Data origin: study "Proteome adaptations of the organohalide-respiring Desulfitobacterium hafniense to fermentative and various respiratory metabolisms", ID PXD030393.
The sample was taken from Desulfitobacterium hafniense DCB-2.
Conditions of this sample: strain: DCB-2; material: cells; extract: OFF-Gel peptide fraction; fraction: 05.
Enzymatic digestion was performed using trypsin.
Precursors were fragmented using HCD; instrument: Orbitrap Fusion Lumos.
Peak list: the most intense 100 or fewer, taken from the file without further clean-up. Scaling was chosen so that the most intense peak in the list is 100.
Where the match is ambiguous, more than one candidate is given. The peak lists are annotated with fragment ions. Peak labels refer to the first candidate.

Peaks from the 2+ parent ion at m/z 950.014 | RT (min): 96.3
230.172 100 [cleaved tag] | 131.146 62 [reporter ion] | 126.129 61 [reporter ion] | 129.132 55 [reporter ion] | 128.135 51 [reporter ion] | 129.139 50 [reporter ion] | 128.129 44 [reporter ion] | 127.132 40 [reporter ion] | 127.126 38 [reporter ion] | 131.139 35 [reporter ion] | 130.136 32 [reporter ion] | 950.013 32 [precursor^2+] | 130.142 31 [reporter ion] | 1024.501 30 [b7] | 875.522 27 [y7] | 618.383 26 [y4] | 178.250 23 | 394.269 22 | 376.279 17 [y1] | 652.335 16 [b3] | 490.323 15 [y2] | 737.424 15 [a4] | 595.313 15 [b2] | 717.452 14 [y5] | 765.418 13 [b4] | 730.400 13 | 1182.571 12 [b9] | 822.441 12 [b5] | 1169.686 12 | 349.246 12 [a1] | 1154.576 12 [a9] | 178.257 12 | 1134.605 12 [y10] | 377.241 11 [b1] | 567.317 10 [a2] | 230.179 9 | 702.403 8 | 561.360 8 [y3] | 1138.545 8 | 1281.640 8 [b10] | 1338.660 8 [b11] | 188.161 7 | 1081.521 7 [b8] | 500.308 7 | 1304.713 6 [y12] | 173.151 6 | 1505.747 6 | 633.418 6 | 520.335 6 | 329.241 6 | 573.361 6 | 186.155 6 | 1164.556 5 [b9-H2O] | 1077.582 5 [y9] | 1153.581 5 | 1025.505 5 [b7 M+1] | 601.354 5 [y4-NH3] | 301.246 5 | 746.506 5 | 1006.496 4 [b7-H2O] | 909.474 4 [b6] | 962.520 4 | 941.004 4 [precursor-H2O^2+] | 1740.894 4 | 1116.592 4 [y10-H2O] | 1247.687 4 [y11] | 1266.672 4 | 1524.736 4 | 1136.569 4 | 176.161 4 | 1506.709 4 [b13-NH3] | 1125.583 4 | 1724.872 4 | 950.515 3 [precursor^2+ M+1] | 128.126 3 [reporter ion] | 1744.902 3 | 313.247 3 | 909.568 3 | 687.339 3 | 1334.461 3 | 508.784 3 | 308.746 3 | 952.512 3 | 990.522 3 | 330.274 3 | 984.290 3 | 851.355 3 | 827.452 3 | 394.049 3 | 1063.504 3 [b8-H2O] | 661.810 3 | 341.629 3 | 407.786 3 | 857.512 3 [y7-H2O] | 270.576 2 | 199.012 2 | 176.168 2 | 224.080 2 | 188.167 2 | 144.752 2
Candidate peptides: {"[TMT6plex]-FW[Dioxidation]GLGSDGTVGANK[TMT6plex]": "fairly high, 90%"}
Matched intensity: 79%
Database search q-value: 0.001
Order not shown by the fragments: none